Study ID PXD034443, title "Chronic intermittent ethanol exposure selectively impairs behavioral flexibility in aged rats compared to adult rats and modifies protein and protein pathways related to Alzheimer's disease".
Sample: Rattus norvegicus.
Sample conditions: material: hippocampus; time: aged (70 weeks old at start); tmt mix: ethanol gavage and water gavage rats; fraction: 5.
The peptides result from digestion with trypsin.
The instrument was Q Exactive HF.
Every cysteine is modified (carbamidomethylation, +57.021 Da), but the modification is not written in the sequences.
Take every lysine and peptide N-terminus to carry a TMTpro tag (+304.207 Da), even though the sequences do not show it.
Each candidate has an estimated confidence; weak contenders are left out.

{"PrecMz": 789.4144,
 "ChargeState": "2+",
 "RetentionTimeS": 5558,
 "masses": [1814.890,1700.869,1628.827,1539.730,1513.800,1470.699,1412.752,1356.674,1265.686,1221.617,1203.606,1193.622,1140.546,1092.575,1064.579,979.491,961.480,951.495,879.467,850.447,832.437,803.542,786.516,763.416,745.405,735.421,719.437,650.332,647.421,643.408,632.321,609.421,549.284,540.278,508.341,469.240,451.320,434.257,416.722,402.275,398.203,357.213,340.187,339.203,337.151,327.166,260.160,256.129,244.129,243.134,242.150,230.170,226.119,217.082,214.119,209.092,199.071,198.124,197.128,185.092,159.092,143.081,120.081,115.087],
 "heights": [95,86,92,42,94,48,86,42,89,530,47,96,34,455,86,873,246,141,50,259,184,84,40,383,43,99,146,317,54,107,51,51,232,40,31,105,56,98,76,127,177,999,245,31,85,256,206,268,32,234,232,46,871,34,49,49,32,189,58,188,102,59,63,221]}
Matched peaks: 260.160 is y2; 357.213 is y3; 434.257 is b1; 549.284 is b2; 650.332 is b3; 763.416 is b4; 850.447 is b5; 979.491 is b6; 1092.575 is b7; 1221.617 is b8; 242.150 is y2-H2O; 243.134 is y2-NH3; 339.203 is y3-H2O; 340.187 is y3-NH3; 632.321 is b3-H2O; 745.405 is b4-H2O; 832.437 is b5-H2O; 961.480 is b6-H2O; 1203.606 is b8-H2O; 735.421 is a4; 951.495 is a6; 1064.579 is a7; 1193.622 is a8; 198.124 is int. PQ-CO; 199.071 is int. DT-H2O; 217.082 is int. DT; 226.119 is int. PQ
Putative peptide: EDTLSELEPQL
Conf.: 0.99
Modifications: only the fixed ones
Elemental formula: C62[13C]7H113N13[15N]2O26
Theoretical neutral mass: 1576.8157 Da
Mass error: -0.9 ppm
Share of listed intensity explained: 68%
Bond coverage: 9 of 10
Protein match: Inositol polyphosphate 5-phosphatase K (Inpp5k, Q5XIU8)
Protein positions: 436-446
Observed mass: 1576.814 Da